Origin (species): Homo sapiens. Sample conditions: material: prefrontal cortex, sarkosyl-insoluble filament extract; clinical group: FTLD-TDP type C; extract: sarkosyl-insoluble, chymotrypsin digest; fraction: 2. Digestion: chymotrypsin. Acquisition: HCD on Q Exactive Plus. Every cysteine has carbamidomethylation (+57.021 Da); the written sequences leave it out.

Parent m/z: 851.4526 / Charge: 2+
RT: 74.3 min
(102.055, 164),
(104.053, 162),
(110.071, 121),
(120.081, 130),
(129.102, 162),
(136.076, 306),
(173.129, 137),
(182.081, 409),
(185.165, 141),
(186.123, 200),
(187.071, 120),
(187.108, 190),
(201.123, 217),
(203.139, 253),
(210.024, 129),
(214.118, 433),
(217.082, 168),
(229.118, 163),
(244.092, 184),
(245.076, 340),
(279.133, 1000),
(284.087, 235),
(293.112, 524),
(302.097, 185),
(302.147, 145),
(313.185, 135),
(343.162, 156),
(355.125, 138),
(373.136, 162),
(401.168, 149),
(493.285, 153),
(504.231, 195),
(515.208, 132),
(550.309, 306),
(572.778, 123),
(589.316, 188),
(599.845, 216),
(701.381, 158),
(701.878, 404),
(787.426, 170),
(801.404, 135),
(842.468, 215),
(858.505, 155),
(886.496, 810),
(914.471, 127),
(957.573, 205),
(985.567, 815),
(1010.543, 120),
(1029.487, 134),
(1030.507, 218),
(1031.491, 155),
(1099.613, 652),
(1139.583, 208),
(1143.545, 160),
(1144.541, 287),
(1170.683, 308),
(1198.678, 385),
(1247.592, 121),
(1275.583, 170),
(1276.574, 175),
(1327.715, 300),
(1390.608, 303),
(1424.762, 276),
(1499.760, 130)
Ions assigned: 102.055: imm E; 185.165: a2; 203.139: y2; 244.092: internal GDA; 284.087: internal EGD-H2O; 302.097: internal EGD; 313.185: internal VVN; 343.162: internal NVE; 373.136: internal EGDA; 401.168: internal VEGD; 493.285: b9++; 504.231: y5; 550.309: b10++; 599.845: b11++; 787.426: b7; 858.505: a8; 886.496: b8; 957.573: a9; 985.567: b9; 1099.613: b10; 1170.683: a11; 1198.678: b11; 1327.715: b12; 1499.760: b14
Peptide: IVDRTTTVVNVEGDAL
Probability: 0.90
Modified residues: none
Explained intensity: 42%
Backbone bonds with an ion: 7 of 15
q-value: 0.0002
Organism: Homo sapiens
Residues the ladder does not order: I1-T7, G13-D14, A15-L16